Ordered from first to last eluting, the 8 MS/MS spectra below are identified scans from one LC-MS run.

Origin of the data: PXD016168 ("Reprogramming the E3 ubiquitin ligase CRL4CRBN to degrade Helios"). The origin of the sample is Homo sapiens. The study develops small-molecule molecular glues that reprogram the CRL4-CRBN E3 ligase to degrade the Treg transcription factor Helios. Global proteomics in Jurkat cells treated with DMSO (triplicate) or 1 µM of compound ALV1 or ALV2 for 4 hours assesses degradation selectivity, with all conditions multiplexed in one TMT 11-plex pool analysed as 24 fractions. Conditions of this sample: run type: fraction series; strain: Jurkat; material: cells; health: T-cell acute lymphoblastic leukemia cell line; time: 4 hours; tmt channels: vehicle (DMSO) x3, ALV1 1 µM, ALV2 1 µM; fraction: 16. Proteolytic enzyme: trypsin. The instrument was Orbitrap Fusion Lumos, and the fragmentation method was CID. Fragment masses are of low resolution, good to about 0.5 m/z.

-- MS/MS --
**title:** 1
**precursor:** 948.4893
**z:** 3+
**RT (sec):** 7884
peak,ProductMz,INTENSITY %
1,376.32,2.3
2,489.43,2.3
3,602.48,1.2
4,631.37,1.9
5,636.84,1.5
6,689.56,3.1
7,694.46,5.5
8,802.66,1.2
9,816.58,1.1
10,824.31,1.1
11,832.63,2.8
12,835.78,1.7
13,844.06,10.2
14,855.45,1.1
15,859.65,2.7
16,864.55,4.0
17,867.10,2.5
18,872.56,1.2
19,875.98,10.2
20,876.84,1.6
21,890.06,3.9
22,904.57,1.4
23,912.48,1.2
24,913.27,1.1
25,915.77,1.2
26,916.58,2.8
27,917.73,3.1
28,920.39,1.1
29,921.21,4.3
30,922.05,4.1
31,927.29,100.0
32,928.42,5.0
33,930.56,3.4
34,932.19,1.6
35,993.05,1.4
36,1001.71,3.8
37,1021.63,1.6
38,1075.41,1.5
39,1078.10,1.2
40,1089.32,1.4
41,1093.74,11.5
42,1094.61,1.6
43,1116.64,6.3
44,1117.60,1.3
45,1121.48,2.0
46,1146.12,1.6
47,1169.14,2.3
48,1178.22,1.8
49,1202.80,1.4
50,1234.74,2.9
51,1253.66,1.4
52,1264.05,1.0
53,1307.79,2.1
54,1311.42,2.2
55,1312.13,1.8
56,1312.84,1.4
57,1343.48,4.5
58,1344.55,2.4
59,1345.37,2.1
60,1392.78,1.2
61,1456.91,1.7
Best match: (+229.16)-SGQEQIEDRDTM(+15.99)DFSGLSLIK(+229.16)
Confidence in the match: high
Peak annotations: y_1 at 376.32, y_2 at 489.43, y_4 at 689.56, b_10^2+ at 694.46, y_6 at 859.65, y_13^2+ at 864.55, b_13-H2O^2+ at 867.10, b_13^2+ at 875.98, b_7 at 1001.71, y_8 at 1093.74, y_8 isotope at 1094.61, b_8 at 1116.64, b_8 isotope at 1117.60, b_19-H2O^2+ at 1169.14, b_20^2+ at 1234.74

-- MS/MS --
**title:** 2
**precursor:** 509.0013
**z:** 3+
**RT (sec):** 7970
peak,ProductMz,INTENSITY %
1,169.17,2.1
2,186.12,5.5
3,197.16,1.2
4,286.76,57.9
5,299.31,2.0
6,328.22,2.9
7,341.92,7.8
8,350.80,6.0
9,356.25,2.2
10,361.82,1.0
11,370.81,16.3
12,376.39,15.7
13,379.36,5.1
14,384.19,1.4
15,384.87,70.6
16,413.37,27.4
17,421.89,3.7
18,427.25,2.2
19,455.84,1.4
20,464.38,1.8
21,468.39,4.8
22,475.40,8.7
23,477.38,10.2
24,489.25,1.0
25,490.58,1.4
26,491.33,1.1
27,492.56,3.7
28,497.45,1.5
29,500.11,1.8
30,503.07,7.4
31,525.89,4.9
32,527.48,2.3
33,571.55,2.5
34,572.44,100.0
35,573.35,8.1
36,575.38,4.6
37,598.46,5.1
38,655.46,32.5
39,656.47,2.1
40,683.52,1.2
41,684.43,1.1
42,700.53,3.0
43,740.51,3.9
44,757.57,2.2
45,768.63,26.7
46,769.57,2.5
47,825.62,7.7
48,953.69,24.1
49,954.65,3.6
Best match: (+229.16)-LALAGIGQPVK(+229.16)
Confidence in the match: high
Peak annotations: y_3^2+ at 286.76, b_5^2+ at 328.22, y_4^2+ at 350.80, y_1 at 376.39, y_5^2+ at 379.36, b_6^2+ at 384.87, b_7^2+ at 413.37, b_8-H2O^2+ at 468.39, y_2 at 475.40, b_8^2+ at 477.38, prec-H2O^3+ at 503.07, b_9^2+ at 525.89, b_3 at 527.48, y_3 at 572.44, y_3 isotope at 573.35, b_10^2+ at 575.38, b_4 at 598.46, b_5 at 655.46, b_5 isotope at 656.47, y_4 at 700.53, y_5 at 757.57, b_6 at 768.63, b_6 isotope at 769.57, b_7 at 825.62, b_8 at 953.69, b_8 isotope at 954.65

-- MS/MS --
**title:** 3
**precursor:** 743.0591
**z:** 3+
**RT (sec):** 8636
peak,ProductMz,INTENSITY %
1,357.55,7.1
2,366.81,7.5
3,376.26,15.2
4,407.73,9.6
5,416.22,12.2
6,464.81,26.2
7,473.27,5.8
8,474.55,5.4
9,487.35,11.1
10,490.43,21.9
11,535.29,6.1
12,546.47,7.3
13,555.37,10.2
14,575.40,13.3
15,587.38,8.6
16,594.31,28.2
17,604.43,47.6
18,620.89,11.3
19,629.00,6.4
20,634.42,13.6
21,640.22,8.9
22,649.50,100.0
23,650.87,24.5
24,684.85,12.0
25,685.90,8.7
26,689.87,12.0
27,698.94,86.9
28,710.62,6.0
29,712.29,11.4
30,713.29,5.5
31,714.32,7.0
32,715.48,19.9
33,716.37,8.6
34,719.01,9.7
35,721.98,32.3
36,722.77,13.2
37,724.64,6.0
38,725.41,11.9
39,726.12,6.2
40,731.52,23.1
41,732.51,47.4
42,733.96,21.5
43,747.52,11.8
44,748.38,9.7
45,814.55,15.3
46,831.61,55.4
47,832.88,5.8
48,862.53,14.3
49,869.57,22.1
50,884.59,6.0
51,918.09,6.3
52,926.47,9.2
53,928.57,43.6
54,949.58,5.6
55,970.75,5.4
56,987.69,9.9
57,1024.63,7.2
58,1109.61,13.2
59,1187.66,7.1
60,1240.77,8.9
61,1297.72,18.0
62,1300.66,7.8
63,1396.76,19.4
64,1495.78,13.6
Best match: (+229.16)-GSIFLDSC(+57.02)MGVVQNNK(+229.16)
Confidence in the match: high
Peak annotations: y_4^2+ at 366.81, y_1 at 376.26, y_5^2+ at 416.22, y_2-NH3 at 473.27, b_3 at 487.35, y_2 at 490.43, b_8-H2O^2+ at 546.47, b_8^2+ at 555.37, y_3-NH3 at 587.38, y_3 at 604.43, b_9^2+ at 620.89, b_4 at 634.42, b_10^2+ at 649.50, b_11-H2O^2+ at 689.87, b_11^2+ at 698.94, y_4-NH3 at 715.48, y_4-NH3 isotope at 716.37, y_4 at 732.51, b_5 at 747.52, y_5-NH3 at 814.55, y_5 at 831.61, b_6 at 862.53, b_14^2+ at 869.57, b_15^2+ at 926.47, b_7 at 949.58, y_7 at 987.69, b_8 at 1109.61, b_9 at 1240.77, b_10 at 1297.72, b_11 at 1396.76, b_12 at 1495.78

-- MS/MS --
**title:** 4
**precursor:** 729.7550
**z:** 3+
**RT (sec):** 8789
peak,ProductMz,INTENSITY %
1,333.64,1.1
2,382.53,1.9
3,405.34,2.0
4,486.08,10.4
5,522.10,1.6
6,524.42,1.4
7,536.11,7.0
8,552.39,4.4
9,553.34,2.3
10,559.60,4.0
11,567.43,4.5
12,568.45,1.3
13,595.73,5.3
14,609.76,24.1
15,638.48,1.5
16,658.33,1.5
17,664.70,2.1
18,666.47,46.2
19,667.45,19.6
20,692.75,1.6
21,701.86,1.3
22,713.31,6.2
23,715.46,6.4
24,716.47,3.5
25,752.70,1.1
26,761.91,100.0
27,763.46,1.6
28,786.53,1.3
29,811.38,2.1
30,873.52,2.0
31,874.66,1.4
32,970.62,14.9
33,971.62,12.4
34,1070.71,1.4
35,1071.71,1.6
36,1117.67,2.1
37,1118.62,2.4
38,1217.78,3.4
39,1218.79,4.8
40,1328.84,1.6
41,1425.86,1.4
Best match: (+229.16)-LSHVPPPLFPSAPATLASR
Confidence in the match: high
Peak annotations: y_10^2+ at 486.08, b_8^2+ at 536.11, y_11^2+ at 559.60, b_3 at 567.43, b_3 isotope at 568.45, b_9^2+ or y_18-H2O^3+ at 609.76, y_13^2+ at 664.70, b_4 at 666.47, b_4 isotope at 667.45, y_7 at 715.46, y_7 isotope at 716.47, y_15^2+ at 761.91, y_8 at 786.53, y_9 at 873.52, y_9 isotope at 874.66, y_10 at 970.62, b_8 at 1070.71, y_11 at 1117.67, b_9 at 1217.78

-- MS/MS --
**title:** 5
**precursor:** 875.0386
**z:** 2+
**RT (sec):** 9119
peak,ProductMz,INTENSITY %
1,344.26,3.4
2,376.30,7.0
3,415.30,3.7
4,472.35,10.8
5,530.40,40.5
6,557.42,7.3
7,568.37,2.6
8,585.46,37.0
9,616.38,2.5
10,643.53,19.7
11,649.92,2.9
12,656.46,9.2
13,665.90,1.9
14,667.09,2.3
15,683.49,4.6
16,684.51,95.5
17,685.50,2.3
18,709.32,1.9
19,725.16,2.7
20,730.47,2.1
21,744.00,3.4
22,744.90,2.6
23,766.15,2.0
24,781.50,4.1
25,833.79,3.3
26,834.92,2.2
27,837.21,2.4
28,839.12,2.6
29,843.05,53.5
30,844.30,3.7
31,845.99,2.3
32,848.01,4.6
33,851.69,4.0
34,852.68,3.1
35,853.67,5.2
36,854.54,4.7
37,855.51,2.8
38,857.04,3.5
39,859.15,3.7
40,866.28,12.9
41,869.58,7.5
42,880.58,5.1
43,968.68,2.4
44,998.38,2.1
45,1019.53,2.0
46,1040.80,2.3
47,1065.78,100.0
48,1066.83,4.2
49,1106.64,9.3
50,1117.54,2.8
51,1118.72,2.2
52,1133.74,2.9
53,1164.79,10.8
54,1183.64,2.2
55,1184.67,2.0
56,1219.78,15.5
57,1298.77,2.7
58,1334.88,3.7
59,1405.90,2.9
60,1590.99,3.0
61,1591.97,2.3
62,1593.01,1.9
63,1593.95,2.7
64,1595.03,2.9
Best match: (+229.16)-NAGLVPVPELPGK(+229.16)
Confidence in the match: high
Peak annotations: b_1 at 344.26, y_1 at 376.30, b_3 at 472.35, y_3 at 530.40, a_4 at 557.42, b_4-NH3 at 568.37, b_4 at 585.46, y_4 at 643.53, a_5 at 656.46, b_5 at 684.51, b_5 isotope at 685.50, b_6 at 781.50, prec-H2O^2+ at 866.28, y_6 at 869.58, b_7 at 880.58, y_7 at 968.68, y_8 at 1065.78, y_8 isotope at 1066.83, b_9 at 1106.64, y_9 at 1164.79, b_10 at 1219.78, b_11-H2O at 1298.77, y_11 at 1334.88, y_12 at 1405.90

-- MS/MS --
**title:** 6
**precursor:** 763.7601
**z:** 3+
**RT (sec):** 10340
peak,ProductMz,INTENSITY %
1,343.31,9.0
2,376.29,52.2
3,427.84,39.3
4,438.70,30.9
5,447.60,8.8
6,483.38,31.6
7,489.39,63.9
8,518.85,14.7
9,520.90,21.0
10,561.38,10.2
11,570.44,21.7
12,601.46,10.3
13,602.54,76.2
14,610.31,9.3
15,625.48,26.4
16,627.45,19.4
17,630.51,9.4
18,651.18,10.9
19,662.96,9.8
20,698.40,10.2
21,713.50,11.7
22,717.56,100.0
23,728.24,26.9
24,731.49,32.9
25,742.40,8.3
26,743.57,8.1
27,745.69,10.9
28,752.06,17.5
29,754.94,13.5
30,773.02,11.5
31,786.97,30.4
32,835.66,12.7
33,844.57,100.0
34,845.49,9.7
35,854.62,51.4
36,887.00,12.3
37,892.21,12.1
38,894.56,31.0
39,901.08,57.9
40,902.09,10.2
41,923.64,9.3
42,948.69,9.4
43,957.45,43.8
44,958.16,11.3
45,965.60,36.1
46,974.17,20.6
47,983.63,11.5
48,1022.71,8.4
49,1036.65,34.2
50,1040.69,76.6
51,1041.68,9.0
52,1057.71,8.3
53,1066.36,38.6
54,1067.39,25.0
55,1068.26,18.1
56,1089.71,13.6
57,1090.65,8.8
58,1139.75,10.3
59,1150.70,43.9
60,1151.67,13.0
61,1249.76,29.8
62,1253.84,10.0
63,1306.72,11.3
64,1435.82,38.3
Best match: (+229.16)-LTWTYAANVGEHDLLK(+229.16)
Confidence in the match: high
Peak annotations: b_1 at 343.31, y_1 at 376.29, y_5^2+ at 427.84, y_2 at 489.39, y_7^2+ at 520.90, y_8-H2O^2+ at 561.38, y_8^2+ at 570.44, y_3 at 602.54, b_9^2+ at 625.48, y_9^2+ at 627.45, b_3 at 630.51, y_10^2+ at 662.96, y_11^2+ at 698.40, b_4-H2O at 713.50, y_4 at 717.56, b_4 at 731.49, b_12^2+ at 786.97, b_13-H2O^2+ at 835.66, b_13^2+ at 844.57, y_5 at 854.62, b_14-H2O^2+ at 892.21, b_5 at 894.56, b_14^2+ at 901.08, y_14^2+ at 923.64, b_15-H2O^2+ at 948.69, b_15^2+ at 957.45, b_6 at 965.60, y_15^2+ at 974.17, y_6 at 983.63, y_7-H2O at 1022.71, b_7 at 1036.65, y_7 at 1040.69, y_7 isotope at 1041.68, y_8 at 1139.75, b_8 at 1150.70, b_8 isotope at 1151.67, b_9 at 1249.76, y_9 at 1253.84, b_10 at 1306.72, b_11 at 1435.82

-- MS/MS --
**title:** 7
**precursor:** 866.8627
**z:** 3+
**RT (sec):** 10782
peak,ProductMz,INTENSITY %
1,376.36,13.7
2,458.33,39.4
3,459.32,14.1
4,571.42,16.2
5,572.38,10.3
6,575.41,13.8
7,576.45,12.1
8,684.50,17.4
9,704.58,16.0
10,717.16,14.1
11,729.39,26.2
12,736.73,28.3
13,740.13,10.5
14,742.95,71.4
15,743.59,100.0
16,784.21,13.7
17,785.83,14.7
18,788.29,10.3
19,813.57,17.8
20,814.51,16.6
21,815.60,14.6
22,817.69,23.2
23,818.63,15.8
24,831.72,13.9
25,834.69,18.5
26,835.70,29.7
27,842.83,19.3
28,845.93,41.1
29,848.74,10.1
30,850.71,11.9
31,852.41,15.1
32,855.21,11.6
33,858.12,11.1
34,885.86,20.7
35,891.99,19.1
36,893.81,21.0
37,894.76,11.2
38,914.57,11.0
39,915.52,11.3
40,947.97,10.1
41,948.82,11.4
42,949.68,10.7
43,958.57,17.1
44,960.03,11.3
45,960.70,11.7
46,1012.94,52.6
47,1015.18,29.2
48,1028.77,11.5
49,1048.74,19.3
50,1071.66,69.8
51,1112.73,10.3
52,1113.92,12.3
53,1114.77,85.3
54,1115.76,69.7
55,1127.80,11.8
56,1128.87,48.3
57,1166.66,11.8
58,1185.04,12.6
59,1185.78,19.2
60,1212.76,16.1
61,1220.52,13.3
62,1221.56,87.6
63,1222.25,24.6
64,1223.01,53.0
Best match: (+229.16)-LDIIETNVK(+229.16)PSILEAQK(+229.16)
Confidence in the match: high
Peak annotations: y_1 at 376.36, b_2 at 458.33, b_2 isotope at 459.32, b_3 at 571.42, y_3 at 575.41, b_4 at 684.50, y_4 at 704.58, y_9^2+ at 736.73, b_9^2+ at 742.95, b_5 at 813.57, y_5 at 817.69, y_5 isotope at 818.63, b_12^2+ at 891.99, y_12^2+ at 893.81, b_6 at 914.57, b_14^2+ at 1012.94, b_7 at 1028.77, y_8 at 1114.77, y_8 isotope at 1115.76, b_8 at 1127.80, y_16^2+ at 1128.87

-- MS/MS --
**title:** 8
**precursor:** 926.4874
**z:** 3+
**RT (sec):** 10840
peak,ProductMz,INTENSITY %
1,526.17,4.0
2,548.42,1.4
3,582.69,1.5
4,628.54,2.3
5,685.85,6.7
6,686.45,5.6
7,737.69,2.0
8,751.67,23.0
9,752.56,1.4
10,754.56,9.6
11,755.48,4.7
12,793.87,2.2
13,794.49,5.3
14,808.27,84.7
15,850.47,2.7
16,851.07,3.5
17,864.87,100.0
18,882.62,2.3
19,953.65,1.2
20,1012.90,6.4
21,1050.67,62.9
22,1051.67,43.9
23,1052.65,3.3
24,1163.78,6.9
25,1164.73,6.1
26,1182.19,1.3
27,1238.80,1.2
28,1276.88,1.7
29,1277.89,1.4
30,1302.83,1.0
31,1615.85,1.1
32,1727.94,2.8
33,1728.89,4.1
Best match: (+229.16)-IEAAHC(+57.02)LAC(+57.02)DMLIPAQPQLLQR
Confidence in the match: fairly high
Peak annotations: y_9^2+ at 526.17, b_9^2+ at 628.54, b_10^2+ at 685.85, b_11^2+ or b_5 at 751.67, y_6 at 754.56, y_6 isotope at 755.48, b_12^2+ at 808.27, b_13^2+ at 864.87, y_7 at 882.62, y_8 at 953.65, b_16^2+ at 1012.90, y_9 at 1050.67, y_9 isotope at 1051.67, y_10 at 1163.78, y_10 isotope at 1164.73, y_11 at 1276.88, y_11 isotope at 1277.89, b_13 at 1727.94